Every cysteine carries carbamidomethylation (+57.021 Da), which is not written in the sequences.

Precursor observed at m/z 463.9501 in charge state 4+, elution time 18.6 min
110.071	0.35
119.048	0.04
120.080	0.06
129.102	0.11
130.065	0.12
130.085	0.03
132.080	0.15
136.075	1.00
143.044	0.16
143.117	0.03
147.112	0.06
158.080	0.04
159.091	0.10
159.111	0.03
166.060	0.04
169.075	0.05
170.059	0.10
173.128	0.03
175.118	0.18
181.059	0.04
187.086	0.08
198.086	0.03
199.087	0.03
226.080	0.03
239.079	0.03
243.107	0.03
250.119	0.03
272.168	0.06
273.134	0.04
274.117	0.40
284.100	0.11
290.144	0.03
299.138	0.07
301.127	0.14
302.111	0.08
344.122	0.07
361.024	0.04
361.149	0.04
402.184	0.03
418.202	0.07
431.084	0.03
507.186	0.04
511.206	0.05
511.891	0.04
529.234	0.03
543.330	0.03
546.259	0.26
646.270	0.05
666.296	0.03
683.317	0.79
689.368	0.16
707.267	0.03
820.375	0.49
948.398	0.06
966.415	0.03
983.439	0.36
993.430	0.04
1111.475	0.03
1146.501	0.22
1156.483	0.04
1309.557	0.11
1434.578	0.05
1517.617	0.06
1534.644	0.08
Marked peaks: 110.071 is immonium H | 136.075 is immonium Y | 159.091 is immonium W | 175.118 is y1 | 243.107 is internal QN | 273.134 is internal YH-CO | 274.117 is a2 | 284.100 is b2-H2O | 290.144 is y2 | 301.127 is internal YH | 302.111 is b2 | 418.202 is y3 | 529.234 is y4-NH3 | 546.259 is y4 | 666.296 is y5-NH3 | 683.317 is y5 | 707.267 is b5 | 820.375 is y6 | 966.415 is y7-NH3 | 983.439 is y7 | 1146.501 is y8 | 1309.557 is y9 | 1534.644 is y11-NH3
Call: DWQNYYYHHQQDR
Posterior probability: 98%
Modifications: none
Chemical formula: C83H105N25O25
Bond coverage: 10 of 12
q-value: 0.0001
From protein: Heterogeneous nuclear ribonucleoprotein U-like protein 2 (Hnrnpul2, Q00PI9)
Protein positions: 719-731
Species: Mus musculus
Precursor neutral mass: 1851.771 Da
Order not shown by the fragments: D1-W2, Q3-N4

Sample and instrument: The sample was obtained from Mus musculus. Experimental condition: extract: FFPE tissue, SDS lysis, FASP trypsin digestion. Proteins were proteolysed with trypsin. The instrument used was Orbitrap Exploris 480.